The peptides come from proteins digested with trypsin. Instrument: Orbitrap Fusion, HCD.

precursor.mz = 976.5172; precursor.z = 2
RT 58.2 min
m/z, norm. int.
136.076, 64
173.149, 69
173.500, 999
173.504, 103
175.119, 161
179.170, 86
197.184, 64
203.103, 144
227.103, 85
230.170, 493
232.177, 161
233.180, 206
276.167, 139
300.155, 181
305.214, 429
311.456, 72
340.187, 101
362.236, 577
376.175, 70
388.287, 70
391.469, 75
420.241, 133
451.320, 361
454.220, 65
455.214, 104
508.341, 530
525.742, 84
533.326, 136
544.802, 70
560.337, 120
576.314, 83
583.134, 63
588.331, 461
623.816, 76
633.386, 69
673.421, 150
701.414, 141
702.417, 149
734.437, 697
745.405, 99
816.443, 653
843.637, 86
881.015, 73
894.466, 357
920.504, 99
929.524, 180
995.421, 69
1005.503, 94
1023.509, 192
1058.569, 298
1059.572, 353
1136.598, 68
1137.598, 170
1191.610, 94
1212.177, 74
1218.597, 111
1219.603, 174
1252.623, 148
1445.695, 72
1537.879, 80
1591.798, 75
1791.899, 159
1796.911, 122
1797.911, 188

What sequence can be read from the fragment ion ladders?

The precursor appears at m/z 976.5172 with charge 2+; its neutral mass is 1951.020 Da.

Here is the y series, read from the C-terminus and starting from water plus a proton (19.018):
y1 451.320: +432.302 = K(+304.21)
y2 508.341: +57.021 = G
y4 734.437: +226.096 = maybe E + P; order not shown
y5 894.466: +160.029 = C(+57.02)
y6 1023.509: +129.043 = E
y7 1136.598: +113.089 = L/I
From the end of the y ladder to the whole peptide (MH+): 815.43 = unidentified residues

b series, read from the N-terminus, starting from a proton (1.007):
b1 362.236: +361.229 = G with the terminal +304.21
b3 588.331: +226.095 = maybe E + P; order not shown
b4 701.414: +113.083 = L/I
b5 816.443: +115.029 = D
b6 929.524: +113.081 = L/I
b7 1058.569: +129.045 = E
b8 1218.597: +160.028 = C(+57.02)

That gives (+304.21)-G<gap 226.095>LDLEC(+57.02)<gap 226.096>GK(+304.21); these steps do not settle the rest. L = Leu or Ile.

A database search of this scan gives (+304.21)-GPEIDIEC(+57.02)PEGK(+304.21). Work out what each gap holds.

226.095 = PE (calculated 226.095)
226.096 = PE (calculated 226.095)
The whole peptide comes to 1951.022 Da, against 1951.020 measured.

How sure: 0.99
Peak identities:
  451.320 y1
  508.341 y2
  734.437 y4
  894.466 y5
  1023.509 y6
  1136.598 y7
  362.236 b1
  588.331 b3
  701.414 b4
  816.443 b5
  929.524 b6
  1058.569 b7
  1218.597 b8
  1005.503 y6-H2O
  560.337 a3
  673.421 a4
  227.103 int. PE
  340.187 int. PEI
  455.214 int. PEID
  305.214 whole tag
  1059.572 b7 iso1